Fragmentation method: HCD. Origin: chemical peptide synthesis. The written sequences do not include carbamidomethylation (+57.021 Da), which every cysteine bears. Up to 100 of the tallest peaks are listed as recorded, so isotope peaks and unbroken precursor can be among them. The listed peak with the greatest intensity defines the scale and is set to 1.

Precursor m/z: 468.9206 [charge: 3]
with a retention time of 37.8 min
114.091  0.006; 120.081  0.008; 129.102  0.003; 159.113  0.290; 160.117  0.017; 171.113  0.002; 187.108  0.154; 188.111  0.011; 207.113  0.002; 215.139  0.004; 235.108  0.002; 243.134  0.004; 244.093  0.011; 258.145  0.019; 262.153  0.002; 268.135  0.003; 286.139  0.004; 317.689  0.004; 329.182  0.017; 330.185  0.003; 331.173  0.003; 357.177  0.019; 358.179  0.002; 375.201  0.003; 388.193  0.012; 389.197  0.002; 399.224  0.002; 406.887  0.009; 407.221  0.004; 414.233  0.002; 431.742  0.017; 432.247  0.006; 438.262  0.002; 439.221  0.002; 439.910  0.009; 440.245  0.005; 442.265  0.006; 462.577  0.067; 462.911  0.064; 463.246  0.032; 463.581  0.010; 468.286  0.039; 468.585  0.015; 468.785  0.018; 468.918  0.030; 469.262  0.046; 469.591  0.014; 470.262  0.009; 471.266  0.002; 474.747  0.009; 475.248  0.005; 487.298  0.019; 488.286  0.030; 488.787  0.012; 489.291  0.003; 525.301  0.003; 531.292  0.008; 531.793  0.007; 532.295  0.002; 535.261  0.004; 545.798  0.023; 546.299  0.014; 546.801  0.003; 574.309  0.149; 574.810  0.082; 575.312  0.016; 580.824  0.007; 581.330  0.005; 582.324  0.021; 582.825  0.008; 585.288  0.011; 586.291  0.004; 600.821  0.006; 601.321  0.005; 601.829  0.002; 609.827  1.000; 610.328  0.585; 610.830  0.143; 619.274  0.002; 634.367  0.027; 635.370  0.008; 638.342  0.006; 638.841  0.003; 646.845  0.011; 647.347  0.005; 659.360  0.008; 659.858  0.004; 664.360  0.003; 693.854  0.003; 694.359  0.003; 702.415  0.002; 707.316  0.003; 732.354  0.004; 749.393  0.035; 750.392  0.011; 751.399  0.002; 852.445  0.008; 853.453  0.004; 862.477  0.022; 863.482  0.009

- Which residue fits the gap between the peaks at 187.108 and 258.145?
  gap=71.037; residue=alanine (A); residue mass=71.037

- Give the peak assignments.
  - 609.83: y11²⁺
- 610.33: y11²⁺ iso1
- 159.11: a2
- 187.11: b2
- 574.31: y10²⁺
- 610.83: y11²⁺ iso2
- 574.81: y10²⁺ iso1
- 749.39: y6
- 468.92: parent³⁺
- 488.29: y8²⁺
- 634.37: y5
- 545.80: y9²⁺
- 862.48: y7
- 357.18: int. AGDI
- 258.15: b3
- 487.30: y4
- 160.12: a2 iso1
- 431.74: y7²⁺
- 575.31: y10²⁺ iso2
- 546.30: y9²⁺ iso1
- 488.79: y8²⁺ iso1
- 244.09: int. AGD
- 750.39: y6 iso1
- 188.11: b2 iso1
- 863.48: y7 iso1
- 406.89: y11³⁺
- 439.91: y12³⁺
- 120.08: F immonium
- 635.37: y5 iso1
- 659.36: y12²⁺
- 600.82: y11-H2O²⁺
- 432.25: y7²⁺ iso1
- 440.25: y12³⁺ iso1
- 601.32: y11-H2O²⁺ iso1
- 659.86: y12²⁺ iso1
- 407.22: y11³⁺ iso1
- 317.69: y5²⁺
- 286.14: int. GDI
- 546.80: y9²⁺ iso2
- 375.20: y6²⁺
- 489.29: y8²⁺ iso2
- 358.18: int. AGDI iso1
- 262.15: y2
- 751.40: y6 iso2
- 399.22: int. GDII
- 171.11: int. VA

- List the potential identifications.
  SVAGDIIDFPKSR
Confidence in the match: 99%